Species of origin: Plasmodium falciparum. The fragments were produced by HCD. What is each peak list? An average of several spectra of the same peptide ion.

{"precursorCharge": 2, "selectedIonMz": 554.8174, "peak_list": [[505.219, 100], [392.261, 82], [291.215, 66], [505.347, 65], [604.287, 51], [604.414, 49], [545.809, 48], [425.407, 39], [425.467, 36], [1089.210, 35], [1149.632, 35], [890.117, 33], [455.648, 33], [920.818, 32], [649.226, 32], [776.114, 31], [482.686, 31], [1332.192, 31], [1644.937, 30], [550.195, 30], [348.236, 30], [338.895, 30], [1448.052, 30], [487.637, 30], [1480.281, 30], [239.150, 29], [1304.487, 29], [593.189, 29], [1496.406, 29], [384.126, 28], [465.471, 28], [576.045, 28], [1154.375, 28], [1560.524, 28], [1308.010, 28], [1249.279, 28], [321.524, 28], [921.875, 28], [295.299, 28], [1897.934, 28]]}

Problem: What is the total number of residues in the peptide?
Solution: Residues: 7.

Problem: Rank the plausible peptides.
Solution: (+144.10)-MNDVLTK(+144.10)
Conf.: 0.99

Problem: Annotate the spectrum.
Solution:
- y(1), 291.22
- y(2), 392.26
- b(3), 505.22
- y(3), 505.35
- precursor-18^2, 545.81
- b(4), 604.29
- y(4), 604.41

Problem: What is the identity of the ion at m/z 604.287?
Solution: Peak at m/z 604.287, assigned b(4): the first 4 residues (MNDV), charge 1+.

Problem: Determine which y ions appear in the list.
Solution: y1, y2, y3 and y4.

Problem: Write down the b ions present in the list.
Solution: b3 and b4.